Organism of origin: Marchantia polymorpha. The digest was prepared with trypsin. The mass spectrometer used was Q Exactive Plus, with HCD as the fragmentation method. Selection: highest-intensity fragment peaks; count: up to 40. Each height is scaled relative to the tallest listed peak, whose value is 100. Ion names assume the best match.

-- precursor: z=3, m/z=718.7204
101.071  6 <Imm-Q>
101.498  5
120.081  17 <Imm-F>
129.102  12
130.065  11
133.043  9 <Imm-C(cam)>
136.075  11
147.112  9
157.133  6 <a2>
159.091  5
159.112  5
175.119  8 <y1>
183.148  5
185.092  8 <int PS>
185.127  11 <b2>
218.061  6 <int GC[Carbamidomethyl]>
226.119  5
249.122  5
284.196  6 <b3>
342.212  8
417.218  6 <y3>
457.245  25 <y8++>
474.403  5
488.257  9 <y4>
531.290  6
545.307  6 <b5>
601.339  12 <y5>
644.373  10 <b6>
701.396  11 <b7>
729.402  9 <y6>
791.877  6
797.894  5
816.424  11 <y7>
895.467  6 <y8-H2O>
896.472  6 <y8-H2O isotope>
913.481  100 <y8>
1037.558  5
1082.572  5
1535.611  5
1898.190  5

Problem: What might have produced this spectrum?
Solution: IAVFNVGPLGC[Carbamidomethyl]IPSQLANQR
How sure: 99%